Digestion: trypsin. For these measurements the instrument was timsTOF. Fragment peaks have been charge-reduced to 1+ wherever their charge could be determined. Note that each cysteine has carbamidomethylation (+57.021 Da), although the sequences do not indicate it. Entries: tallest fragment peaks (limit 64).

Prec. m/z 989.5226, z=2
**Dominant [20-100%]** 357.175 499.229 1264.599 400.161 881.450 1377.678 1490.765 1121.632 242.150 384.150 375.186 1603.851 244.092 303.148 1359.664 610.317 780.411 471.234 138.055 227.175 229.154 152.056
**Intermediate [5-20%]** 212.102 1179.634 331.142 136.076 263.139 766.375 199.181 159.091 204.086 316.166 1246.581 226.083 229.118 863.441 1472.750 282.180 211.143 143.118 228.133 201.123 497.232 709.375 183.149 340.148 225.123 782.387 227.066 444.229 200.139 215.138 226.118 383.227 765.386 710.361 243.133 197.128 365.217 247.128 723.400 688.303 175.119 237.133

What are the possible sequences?
FDHVPLATPNGDILIQDL
How sure: highly likely, 90%

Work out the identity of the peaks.
247.13	y2
375.19	y3
400.16	b3
499.23	b4
709.38	b6
780.41	b7
881.45	b8
1264.60	b12
1377.68	b13
1490.77	b14
1603.85	b15
229.12	y2-H2O
357.18	y3-H2O
863.44	b8-H2O
1246.58	b12-H2O
1359.66	b13-H2O
1472.75	b14-H2O
471.23	a4
183.15	int PL-CO
197.13	int VP
199.18	int IL-CO
211.14	int PL
212.10	int PN
227.18	int IL
237.13	int HV
242.15	int IQ
244.09	int QD
282.18	int PLA
383.23	int PLAT
384.15	int PNGD
497.23	int PNGDI
610.32	int PNGDIL

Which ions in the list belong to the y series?
y2 and y3.